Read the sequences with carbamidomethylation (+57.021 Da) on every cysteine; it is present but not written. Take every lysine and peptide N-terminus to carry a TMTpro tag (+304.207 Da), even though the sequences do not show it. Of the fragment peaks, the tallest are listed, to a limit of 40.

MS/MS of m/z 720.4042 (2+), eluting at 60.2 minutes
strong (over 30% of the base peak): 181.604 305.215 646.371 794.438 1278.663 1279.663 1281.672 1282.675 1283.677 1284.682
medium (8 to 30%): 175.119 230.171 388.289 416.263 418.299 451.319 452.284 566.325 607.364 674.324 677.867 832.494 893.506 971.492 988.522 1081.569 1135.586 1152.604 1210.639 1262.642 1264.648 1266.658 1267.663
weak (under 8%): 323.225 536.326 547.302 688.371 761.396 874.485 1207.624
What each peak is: 175.12 y1 +R, 416.26 y4 +GAI, 547.30 y5 +M, 646.37 y6 +V, 761.40 y7 +D, 874.49 y8 +L, 988.52 y9 +N, 452.28 b1 +F, 566.33 b2 +N, 794.44 b4 +LD, 893.51 b5 +V, 1081.57 b7 +MG, 1152.60 b8 +A, 971.49 y9-NH3, 1135.59 b8-NH3, 305.22 tag ion
Suggested sequence: FNLDVMGAIR
Reliability: 99%
Matched intensity: 34% | Bond coverage: 9 of 9 | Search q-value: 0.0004 | From protein: Integrin alpha-7 (Itga7, Q61738) | Residues: 34-43 | Taxon: Mus musculus | Neutral mass: 1438.794 Da

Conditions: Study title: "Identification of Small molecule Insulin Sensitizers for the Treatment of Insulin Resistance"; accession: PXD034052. The specimen is from Mus musculus. The study develops a luminescence-based high-throughput assay for GLUT4 translocation and identifies a small-molecule insulin sensitizer that acts through Unc119 proteins, independently of PPAR. Proteomics samples were TMTpro 16-plex labelled, pooled and fractionated, so each run holds a mix of conditions. The sample: multiplex: pooled TMTpro-16plex channels of mixed experimental conditions. Digest: trypsin. Spectra were acquired by HCD fragmentation; the instrument was Orbitrap Eclipse.